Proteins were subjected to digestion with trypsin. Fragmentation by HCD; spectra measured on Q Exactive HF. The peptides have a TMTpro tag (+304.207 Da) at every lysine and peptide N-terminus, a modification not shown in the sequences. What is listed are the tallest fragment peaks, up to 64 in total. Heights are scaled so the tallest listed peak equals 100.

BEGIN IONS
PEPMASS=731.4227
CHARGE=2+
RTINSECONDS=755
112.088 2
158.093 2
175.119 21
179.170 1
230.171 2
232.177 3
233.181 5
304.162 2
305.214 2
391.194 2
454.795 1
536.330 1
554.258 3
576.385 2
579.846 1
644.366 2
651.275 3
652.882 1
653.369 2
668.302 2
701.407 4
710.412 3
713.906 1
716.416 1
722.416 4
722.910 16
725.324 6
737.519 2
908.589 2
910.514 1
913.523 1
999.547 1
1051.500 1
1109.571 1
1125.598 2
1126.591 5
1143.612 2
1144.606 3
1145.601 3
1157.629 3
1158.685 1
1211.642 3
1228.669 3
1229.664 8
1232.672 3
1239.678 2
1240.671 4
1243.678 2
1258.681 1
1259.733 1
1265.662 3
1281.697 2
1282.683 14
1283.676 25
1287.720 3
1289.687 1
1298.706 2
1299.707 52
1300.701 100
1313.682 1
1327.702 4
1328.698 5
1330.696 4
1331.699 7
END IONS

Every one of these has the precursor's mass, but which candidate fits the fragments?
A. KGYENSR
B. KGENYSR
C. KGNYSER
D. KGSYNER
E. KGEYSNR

Final answer: C, KGNYSER. In terms of matched b and y ions, the counts are 6 for A, 6 for B, 13 for C, 9 for D and 6 for E.

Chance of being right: 99%
Fragment annotation: 175.119 (y1 +R); 304.162 (y2 +E); 391.194 (y3 +S); 554.258 (y4 +Y); 668.302 (y5 +N); 725.324 (y6 +G); 737.519 (b1 +K); 908.589 (b3 +GN); 536.330 (b4^2 +Y); 1158.685 (b5 +S); 579.846 (b5^2); 1287.720 (b6 +E); 644.366 (b6^2); 158.093 (y1-NH3); 651.275 (y5-NH3); 1259.733 (a6); 722.416 (prec-H2O^2); 722.910 (prec-NH3^2); 112.088 (immonium R-NH3); 305.214 (whole tag)